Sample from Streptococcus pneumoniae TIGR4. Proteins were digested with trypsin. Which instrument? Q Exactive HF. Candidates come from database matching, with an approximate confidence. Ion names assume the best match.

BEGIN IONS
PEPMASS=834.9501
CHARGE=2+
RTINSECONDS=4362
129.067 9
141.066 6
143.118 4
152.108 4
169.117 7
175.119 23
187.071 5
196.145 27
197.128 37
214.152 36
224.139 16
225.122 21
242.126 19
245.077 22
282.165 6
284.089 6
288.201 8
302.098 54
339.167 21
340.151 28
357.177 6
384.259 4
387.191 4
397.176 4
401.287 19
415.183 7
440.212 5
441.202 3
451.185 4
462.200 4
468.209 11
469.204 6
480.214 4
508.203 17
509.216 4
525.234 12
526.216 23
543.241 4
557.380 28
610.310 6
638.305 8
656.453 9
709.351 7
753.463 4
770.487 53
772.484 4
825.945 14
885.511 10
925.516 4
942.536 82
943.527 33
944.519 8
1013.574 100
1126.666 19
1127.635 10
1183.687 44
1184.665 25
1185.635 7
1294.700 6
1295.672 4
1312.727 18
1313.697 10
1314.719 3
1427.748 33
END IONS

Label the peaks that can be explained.
1013.574 is y10, 942.536 is y9, 302.098 is internal-DEG, 770.487 is y7, 1183.687 is y12, 214.152 is a2, 1427.748 is y14, 340.151 is b3-NH3, 557.380 is y5, 526.216 is b5-NH3, 175.119 is y1, 245.077 is internal-DE, 339.167 is b3-H2O, 225.122 is b2-NH3, 1126.666 is y11, 401.287 is y3, 1312.727 is y13, 224.139 is b2-H2O, 825.945 is prec-H2O^2, 525.234 is b5-H2O, 468.209 is b4-H2O, 885.511 is y8, 129.067 is internal-AG, 656.453 is y6, 638.305 is b6-H2O, 288.201 is y2, 415.183 is internal-LDEG, 709.351 is b7-H2O, 357.177 is b3, 1294.700 is y13-H2O, 284.089 is internal-DEG-H2O, 187.071 is internal-EG, 384.259 is y3-NH3, 753.463 is y7-NH3, 925.516 is y9-NH3, 543.241 is b5

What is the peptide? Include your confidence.
1) QLDEGLAGDNVGVLLR [99%]

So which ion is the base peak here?
The signal at m/z 1013.574 corresponds to y10, namely the last 10 residues (AGDNVGVLLR), charge 1+.